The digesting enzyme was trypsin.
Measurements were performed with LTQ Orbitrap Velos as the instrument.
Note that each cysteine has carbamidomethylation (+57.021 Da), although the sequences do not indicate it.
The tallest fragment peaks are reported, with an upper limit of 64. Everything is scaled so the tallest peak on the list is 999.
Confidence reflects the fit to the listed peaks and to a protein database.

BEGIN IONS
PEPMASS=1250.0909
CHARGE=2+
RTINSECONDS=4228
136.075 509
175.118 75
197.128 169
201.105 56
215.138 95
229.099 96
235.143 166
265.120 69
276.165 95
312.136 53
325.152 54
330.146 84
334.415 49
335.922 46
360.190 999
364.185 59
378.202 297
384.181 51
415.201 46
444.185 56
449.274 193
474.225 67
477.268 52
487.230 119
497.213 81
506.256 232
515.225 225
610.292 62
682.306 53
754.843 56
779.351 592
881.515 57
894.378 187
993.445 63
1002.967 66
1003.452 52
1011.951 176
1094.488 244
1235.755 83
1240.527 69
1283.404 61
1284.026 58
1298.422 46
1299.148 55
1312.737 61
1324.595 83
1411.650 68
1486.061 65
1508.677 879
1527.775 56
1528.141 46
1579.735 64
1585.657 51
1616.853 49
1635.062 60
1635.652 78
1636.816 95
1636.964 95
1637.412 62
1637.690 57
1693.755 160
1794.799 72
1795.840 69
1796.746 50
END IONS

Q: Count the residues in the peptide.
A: Length: 24 residues.

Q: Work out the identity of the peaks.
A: 175.118 y1 +R, 276.165 y2 +T, 506.256 y4 +TE, 779.351 y7 +GTD, 894.378 y8 +D, 993.445 y9 +V, 1094.488 y10 +T, 1324.595 y12 +MV, 1411.650 y13 +S, 1508.677 y14 +P, 754.843 y14^2+, 1579.735 y15 +A, 1693.755 y17 +GG, 1794.799 y18 +T, 1011.951 y20^2+ +PM, 215.138 b2 +IT, 378.202 b3 +Y, 477.268 b4 +V, 1002.967 y20-18^2+, 1003.452 y20-17^2+, 197.128 b2-18, 360.190 b3-18, 449.274 a4, 201.105 internal PM-28, 229.099 internal PM, 312.136 internal PMT-18, 330.146 internal PMT, 364.185 internal TYV, 415.201 internal PSMV, 515.225 internal PMTGGA, 136.075 Y immonium

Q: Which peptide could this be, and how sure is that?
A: ITYVPMTGGAPSMVTVDGTDTETR - 0.99

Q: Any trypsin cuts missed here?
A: Zero.

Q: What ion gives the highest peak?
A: The m/z 360.190 peak is b3-18, meaning the first 3 residues (ITY), charge 1+ after loss of water.

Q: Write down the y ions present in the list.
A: y1, y2, y4, y7, y8, y9, y10, y12, y13, y14, y15, y17, y18 and y20.